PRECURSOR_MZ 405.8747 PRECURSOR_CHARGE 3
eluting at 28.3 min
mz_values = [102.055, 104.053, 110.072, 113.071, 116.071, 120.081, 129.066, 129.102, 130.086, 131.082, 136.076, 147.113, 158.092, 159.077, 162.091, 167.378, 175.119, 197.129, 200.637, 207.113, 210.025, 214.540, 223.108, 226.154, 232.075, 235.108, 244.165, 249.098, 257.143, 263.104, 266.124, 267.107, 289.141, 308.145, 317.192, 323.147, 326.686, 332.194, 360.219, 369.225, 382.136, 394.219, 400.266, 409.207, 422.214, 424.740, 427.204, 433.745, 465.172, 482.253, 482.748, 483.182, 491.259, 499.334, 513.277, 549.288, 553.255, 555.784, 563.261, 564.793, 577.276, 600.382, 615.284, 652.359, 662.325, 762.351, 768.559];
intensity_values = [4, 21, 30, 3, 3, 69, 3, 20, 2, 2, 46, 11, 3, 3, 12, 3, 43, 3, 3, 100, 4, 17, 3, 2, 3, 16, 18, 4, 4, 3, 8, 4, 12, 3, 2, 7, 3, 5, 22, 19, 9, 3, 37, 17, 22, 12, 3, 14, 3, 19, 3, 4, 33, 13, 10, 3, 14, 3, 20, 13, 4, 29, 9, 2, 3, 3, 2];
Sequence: SFDEHTVPKR - 99%
Modifications: none
Precursor error: -1.7 ppm
Bonds covered: 8 of 9
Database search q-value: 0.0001
Taxon: Mus musculus
Measured neutral mass: 1214.602 Da
Fragment assignments: 102.055 [imm E], 110.072 [imm H], 120.081 [imm F], 158.092 [y1-NH3+], 175.119 [y1+], 197.129 [VP internal], 200.637 [y3++], 207.113 [a2+], 226.154 [PK internal], 235.108 [b2+], 249.098 [EH-H2O internal], 263.104 [FD internal], 267.107 [EH internal], 360.219 [y6-H2O++], 369.225 [y6++], 382.136 [DEH internal], 400.266 [y3+], 424.740 [y7-H2O++], 433.745 [y7++], 482.253 [y8-H2O++], 482.748 [y8-NH3++], 483.182 [DEHT internal], 491.259 [y8++], 499.334 [y4+], 555.784 [y9-H2O++], 564.793 [y9++], 600.382 [y5+]

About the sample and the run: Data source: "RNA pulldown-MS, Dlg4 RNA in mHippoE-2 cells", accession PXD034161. This sample is of Mus musculus origin. Sample details: strain: mHippoE-2; material: hippocampal cell line lysate; extract: RNA pulldown, streptavidin-agarose, biotin elution. The digesting enzyme was trypsin. Measurements were performed with Q Exactive HF as the instrument.